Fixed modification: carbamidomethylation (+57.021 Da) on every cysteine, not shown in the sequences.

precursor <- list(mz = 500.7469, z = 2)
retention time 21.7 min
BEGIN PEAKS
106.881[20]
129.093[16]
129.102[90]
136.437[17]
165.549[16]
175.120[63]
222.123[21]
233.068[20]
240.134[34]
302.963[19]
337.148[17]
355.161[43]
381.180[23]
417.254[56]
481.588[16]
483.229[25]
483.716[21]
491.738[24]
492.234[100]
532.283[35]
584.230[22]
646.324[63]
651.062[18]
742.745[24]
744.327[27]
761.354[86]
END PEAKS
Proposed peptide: [Gln->pyro-Glu]-QKDNDNKR
ID confidence: 0.90
PTMs: cyclisation to pyroglutamate on the N-terminus | Chemical formula: C39H65N15O16 | Calculated monoisotopic mass: 999.4734 Da | Error: +5.9 ppm | Bond coverage: 5 of 7 | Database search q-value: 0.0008 | Measured neutral mass: 999.479 Da | Residues whose order the peaks leave open: Q1-K2, N6-K7
Matched peaks: 175.120: y1; 222.123: b2-H2O; 240.134: b2; 337.148: b3-H2O; 355.161: b3; 381.180: y6++; 417.254: y3; 491.738: p-H2O++; 492.234: p-NH3++; 532.283: y4; 584.230: b5; 646.324: y5; 744.327: y6-NH3; 761.354: y6

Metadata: The protease here was trypsin. Data were collected with HCD fragmentation on Q Exactive.